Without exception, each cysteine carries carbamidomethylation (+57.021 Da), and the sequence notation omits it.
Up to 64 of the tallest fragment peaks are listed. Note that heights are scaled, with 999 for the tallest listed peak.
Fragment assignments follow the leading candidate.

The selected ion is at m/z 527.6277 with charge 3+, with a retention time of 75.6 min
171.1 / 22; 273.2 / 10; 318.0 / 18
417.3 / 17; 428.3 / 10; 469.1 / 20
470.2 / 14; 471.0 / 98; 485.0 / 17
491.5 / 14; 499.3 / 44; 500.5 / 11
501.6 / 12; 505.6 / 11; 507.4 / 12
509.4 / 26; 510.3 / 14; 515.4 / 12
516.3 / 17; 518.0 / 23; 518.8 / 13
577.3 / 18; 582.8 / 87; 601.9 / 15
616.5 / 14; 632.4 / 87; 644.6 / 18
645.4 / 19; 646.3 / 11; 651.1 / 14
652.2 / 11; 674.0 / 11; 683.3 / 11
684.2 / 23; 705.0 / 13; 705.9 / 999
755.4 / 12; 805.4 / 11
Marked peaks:
y12 2+ 705.9
y12 3+ 471.0
y10 2+ 582.8
y11 2+ 632.4
b2 171.1
Rank 1: AVFVLDADNKVVYK (90%)
Mods: none; Elemental formula: C74H117N17O21; Monoisotopic mass: 1579.8610 Da; Protein's organism: Staphylococcus aureus; Stretches of unproven order: A1-V2, L5-K14

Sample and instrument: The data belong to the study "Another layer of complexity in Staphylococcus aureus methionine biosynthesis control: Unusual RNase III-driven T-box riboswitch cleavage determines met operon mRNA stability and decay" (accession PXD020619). The sample under study is from Staphylococcus aureus subsp. aureus str. Newman. Sample conditions: strain: Newman; material: cells; medium: chemically defined medium without methionine; treatment: methionine addition after methionine deprivation; dose: 10 mM methionine; time: 240 min after methionine addition; method: Orbitrap Elite, label-free. The protein sample was treated with trypsin for digestion. Fragmented by CID. The fragment scans are low resolution (about ±0.5 m/z).